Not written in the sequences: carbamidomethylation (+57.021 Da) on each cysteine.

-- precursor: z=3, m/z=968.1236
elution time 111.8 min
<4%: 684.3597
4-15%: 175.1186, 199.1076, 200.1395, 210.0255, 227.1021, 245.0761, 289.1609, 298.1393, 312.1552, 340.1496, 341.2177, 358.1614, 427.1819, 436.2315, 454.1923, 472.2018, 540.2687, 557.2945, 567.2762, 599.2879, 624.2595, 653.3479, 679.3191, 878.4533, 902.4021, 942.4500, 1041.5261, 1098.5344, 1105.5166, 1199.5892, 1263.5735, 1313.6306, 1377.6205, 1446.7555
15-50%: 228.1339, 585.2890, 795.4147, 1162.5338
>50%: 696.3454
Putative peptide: EDINLIVSNTPEAENTGYM(ox)VPYFNR
P(correct): 0.99
Close rivals: none found
Modified residues: oxidation on M19
Elemental formula: C127H192N32O44S
Theoretical neutral mass: 2901.3491 Da
Species: Salmo salar
Measured neutral mass: 2901.349 Da
Stretches of unproven order: E1-D2, I6-T10, P11-E14
Peaks accounted for:
y1	175.12
y2	289.16
y3	436.23
y4	599.29
y5	696.35
y6	795.41
y7	942.45
y8	1105.52
y9	1162.53
y10	1263.57
y11	1377.62
y15^2	902.40
b2	245.08
b3	358.16
b4	472.20
b5	585.29
y5-17	679.32
y7-64	878.45
y9-64	1098.53
y10-64	1199.59
y11-64	1313.63
b3-18	340.15
b4-18	454.19
b5-18	567.28
a5	557.29
int TP	199.11
int IN-28	200.14
int PE	227.10
int IN	228.13
int PEA	298.14
int INL	341.22
int PEAE	427.18

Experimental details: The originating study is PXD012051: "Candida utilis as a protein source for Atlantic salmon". Organism: Salmo salar. Recorded for this sample: material: blood plasma. Protease for the digest: trypsin. Recorded on Q Exactive.